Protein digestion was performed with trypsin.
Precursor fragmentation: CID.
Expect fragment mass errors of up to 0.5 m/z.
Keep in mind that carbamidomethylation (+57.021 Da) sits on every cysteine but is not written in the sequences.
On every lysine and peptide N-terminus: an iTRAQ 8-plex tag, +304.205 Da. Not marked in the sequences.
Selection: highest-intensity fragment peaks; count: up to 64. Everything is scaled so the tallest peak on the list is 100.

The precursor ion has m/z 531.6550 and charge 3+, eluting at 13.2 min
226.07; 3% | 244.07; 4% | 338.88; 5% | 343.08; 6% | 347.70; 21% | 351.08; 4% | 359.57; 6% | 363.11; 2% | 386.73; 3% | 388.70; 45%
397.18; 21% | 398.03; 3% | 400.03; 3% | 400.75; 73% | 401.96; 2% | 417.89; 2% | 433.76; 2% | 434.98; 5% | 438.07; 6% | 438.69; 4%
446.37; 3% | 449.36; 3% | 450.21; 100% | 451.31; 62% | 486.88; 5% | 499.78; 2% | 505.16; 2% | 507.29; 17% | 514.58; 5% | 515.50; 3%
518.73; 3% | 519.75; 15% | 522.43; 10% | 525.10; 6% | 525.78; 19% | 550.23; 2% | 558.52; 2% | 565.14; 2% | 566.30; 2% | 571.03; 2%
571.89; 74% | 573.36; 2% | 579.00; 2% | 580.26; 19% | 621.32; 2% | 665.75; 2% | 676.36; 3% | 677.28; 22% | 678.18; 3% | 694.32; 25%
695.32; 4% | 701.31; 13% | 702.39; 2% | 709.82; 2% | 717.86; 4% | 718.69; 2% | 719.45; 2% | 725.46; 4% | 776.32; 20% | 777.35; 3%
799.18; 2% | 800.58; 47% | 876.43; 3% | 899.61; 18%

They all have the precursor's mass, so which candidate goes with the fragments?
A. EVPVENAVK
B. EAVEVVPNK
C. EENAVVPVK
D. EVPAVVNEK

Candidate D, EVPAVVNEK. For the b and y ions, the match counts are 6 for A, 6 for B, 7 for C and 11 for D.

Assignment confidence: 99%
Peak assignments: y3 2+ 347.70, y4 2+ 397.18, b5 2+ 400.75, b6 2+ 450.21, b7 2+ 507.29, prec-H2O 3+ 525.78, b8 2+ 571.89, y2 580.26, y3-H2O 676.36, y3-NH3 677.28, y3-NH3 isotope 678.18, y3 694.32, y3 isotope 695.32, b4 701.31, b4 isotope 702.39, y4-NH3 776.32, y4-NH3 isotope 777.35, b5 800.58, b6 899.61